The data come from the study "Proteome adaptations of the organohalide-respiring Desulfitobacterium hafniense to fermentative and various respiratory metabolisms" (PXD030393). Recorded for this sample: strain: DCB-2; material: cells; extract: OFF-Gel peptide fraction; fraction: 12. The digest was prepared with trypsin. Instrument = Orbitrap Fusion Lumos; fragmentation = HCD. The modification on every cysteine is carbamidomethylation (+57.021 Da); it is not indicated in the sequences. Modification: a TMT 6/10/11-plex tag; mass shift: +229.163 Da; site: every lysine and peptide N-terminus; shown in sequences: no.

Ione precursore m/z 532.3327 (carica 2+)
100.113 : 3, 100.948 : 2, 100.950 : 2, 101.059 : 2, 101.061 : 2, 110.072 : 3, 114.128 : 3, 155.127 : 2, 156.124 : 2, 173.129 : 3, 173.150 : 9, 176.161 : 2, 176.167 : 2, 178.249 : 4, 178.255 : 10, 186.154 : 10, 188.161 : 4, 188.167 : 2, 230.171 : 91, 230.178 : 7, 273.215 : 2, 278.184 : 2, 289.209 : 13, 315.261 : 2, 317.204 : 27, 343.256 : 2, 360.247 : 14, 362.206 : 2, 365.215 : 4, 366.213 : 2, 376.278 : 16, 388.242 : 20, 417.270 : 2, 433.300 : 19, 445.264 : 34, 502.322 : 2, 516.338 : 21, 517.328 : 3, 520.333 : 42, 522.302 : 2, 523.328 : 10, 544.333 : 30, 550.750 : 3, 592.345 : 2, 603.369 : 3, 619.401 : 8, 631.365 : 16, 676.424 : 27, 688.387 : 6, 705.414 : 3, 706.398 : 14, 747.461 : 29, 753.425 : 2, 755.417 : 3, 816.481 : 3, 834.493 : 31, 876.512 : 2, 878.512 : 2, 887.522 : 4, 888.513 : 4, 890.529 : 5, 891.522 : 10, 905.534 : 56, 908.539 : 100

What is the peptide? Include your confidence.
SAGVSGK, probability 0.99

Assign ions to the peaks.
230.171 [tag ion]; 289.209 [a1]; 317.204 [b1]; 360.247 [a2]; 376.278 [y1]; 388.242 [b2]; 417.270 [a3]; 433.300 [y2]; 445.264 [b3]; 502.322 [y3-H2O]; 516.338 [a4]; 520.333 [y3]; 523.328 [precursor-H2O++]; 544.333 [b4]; 603.369 [a5]; 619.401 [y4]; 631.365 [b5]; 676.424 [y5]; 688.387 [b6]; 747.461 [y6]